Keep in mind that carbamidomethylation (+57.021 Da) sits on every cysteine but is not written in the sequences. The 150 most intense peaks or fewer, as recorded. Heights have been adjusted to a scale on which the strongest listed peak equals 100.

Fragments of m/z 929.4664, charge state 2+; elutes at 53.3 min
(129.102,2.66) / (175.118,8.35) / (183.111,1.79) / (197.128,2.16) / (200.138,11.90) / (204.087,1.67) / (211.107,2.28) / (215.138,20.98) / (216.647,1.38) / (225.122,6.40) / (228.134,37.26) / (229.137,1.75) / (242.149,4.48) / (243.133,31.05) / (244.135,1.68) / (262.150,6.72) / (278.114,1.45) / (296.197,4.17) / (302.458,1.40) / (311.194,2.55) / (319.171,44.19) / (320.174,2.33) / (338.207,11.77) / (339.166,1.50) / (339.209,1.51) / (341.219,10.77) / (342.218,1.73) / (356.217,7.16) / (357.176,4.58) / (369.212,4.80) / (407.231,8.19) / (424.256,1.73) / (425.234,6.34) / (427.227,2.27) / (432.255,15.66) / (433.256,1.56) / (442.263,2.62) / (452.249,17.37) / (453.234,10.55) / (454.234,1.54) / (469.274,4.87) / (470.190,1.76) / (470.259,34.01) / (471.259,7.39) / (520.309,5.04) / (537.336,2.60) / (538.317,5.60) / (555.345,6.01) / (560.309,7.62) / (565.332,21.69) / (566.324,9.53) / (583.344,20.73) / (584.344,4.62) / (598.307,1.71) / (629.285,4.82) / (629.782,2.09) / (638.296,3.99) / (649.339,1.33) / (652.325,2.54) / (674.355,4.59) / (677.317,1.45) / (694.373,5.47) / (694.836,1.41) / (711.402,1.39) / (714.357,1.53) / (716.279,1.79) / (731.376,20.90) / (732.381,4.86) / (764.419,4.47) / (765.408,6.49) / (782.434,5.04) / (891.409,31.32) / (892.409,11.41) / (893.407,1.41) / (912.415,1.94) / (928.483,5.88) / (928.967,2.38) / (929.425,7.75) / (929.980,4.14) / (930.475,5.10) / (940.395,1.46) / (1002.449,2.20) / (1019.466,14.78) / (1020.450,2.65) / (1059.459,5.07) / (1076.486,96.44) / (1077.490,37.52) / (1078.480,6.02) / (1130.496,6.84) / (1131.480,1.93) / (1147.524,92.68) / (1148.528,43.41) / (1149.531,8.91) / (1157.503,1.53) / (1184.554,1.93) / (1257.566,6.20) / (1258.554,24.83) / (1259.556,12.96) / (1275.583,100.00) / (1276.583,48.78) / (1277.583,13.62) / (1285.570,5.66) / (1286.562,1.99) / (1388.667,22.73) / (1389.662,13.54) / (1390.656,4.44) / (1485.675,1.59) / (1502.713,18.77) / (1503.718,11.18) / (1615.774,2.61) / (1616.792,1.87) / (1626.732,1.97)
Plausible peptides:
* EILNIQAGQCGNQIGSR: 0.99
Modifications: only the fixed ones | Monoisotopic mass: 1856.9163 Da | Error: +1.1 ppm | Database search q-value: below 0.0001 | Source protein: Tubulin beta chain (100113958, A0A7M7LMH5) | Location: 3-19 | Measured neutral mass: 1856.918 Da | Order taken from the database: E1-I2
Peak annotations: y1 175.118, int. LN-28 200.138, a2 215.138, b2-18 225.122, int. LN 228.134, int. LN isotope 229.137, int. IQ 242.149, b2 243.133, b2 isotope 244.135, y2 262.150, y3 319.171, y3 isotope 320.174, b3-18 338.207, b3-18 isotope 339.209, int. ILN 341.219, b3 356.217, int. NIQA 427.227, y4 432.255, y4 isotope 433.256, a4 442.263, b4-18 452.249, b4-17 453.234, b4-17 isotope 454.234, int. LNIQ 469.274, b4 470.259, b4 isotope 471.259, a5 555.345, y5 560.309, b5-18 565.332, b5 583.344, b5 isotope 584.344, y12-18^2+ 629.285, y12-18^2+ isotope 629.782, y12^2+ 638.296, y6 674.355, b6-17 694.373, y13^2+ 694.836, b6 711.402, y7-17 714.357, y7 731.376, y7 isotope 732.381, b7-17 765.408, b7 782.434, y8 891.409, y8 isotope 892.409, y8 2nd isotope 893.407, y9 1019.466, y10-17 1059.459, y10 1076.486, y10 isotope 1077.490, y11-17 1130.496, y11 1147.524, y11 isotope 1148.528, y11 2nd isotope 1149.531, y12-18 1257.566, y12-17 1258.554, y12-17 isotope 1259.556, y12 1275.583, y12 isotope 1276.583, y12 2nd isotope 1277.583, y13 1388.667, y13 isotope 1389.662, y13 2nd isotope 1390.656, y14-17 1485.675, y14 1502.713, y14 isotope 1503.718

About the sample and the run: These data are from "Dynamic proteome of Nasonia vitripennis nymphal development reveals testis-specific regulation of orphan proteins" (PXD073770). The sample under study is from Nasonia vitripennis. The digestion used trypsin. For these measurements the instrument was Q Exactive HF.